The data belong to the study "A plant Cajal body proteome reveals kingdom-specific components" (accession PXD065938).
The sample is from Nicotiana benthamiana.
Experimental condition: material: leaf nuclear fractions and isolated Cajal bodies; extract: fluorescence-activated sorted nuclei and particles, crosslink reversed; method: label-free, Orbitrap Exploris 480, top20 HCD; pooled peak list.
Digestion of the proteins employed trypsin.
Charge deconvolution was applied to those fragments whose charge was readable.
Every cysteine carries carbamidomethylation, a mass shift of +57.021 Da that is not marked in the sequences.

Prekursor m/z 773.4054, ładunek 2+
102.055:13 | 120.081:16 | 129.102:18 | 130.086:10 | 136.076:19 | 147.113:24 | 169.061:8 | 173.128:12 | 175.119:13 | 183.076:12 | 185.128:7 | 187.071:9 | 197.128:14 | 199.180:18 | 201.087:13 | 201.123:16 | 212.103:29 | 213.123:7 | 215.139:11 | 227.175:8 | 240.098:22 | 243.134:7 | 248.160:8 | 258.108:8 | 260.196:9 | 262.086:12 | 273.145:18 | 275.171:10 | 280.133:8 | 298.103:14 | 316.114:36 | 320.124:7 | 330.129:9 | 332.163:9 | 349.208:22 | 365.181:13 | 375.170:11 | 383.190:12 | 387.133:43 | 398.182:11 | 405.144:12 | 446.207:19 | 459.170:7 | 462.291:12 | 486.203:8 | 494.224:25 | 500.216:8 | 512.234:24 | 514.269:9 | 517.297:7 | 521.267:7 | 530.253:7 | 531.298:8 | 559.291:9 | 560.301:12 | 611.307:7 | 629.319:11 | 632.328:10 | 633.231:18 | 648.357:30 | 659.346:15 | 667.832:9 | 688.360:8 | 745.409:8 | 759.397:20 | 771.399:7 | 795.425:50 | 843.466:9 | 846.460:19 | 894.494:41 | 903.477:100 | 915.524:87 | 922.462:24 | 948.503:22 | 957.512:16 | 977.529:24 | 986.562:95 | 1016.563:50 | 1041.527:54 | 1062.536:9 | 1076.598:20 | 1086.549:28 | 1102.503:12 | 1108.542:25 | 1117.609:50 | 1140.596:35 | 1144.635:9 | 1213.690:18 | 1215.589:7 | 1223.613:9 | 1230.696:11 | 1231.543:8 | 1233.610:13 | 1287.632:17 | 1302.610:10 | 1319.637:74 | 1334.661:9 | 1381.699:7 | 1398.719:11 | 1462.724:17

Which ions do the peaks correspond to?
mz,ion
102.055,a1
129.102,y1-H2O
130.086,y1-NH3
147.113,y1
169.061,b2-H2O
187.071,b2
275.171,y2
298.103,b3-H2O
316.114,b3
512.234,b5-H2O
517.297,y4
632.328,y5
745.409,y6
846.460,y7
903.477,y8
1016.563,y9
1117.609,y10
1230.696,y11

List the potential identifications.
{"EGELTIGTIDEIQK": 0.99}

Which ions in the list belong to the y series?
y1, y2, y4, y5, y6, y7, y8, y9, y10 and y11.

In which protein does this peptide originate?
DNA damage-binding protein 1 (LOC104249289, A0A1U7YXV1, Nicotiana sylvestris), residues 695 to 708; the same sequence is also encoded elsewhere (other genes: 1).